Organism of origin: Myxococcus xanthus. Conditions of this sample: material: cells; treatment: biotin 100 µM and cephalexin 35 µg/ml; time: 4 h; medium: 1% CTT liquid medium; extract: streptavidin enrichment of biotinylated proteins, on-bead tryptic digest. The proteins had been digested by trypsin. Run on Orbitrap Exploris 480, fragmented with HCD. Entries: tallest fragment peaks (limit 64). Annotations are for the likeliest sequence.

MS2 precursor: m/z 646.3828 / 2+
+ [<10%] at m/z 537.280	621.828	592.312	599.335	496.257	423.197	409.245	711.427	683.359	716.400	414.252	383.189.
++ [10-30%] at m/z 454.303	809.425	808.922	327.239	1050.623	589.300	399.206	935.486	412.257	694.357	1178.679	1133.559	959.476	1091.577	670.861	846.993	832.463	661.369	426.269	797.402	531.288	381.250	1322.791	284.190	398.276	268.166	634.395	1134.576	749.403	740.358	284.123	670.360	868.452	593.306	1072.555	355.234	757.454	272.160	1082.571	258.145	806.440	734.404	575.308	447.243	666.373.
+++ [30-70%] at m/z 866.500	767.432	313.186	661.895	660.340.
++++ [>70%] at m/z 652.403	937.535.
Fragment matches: y4 = 454.303 | y6 = 652.403 | y7 = 767.432 | y8 = 866.500 | y9 = 937.535 | y10 = 1050.623 | y12 = 1178.679 | b4 = 355.234 | b5 = 426.269 | y6-H2O = 634.395 | a4 = 327.239 | a5 = 398.276 | internal GALA = 313.186 | internal PTPL = 409.245
Likeliest peptide: LGALAVDPTPLPK
P(correct): 0.99
Other possibilities: none found
Mods: none; Calculated mass: 1290.7547 Da; Precursor mass error: -2.9 ppm; Matched intensity: 42%; Bonds covered: 7 of 12; Protein's organism: Myxococcus xanthus; Measured neutral mass: 1290.751 Da; Residues the ladder does not order: G2-A3, P8-T9, P10-K13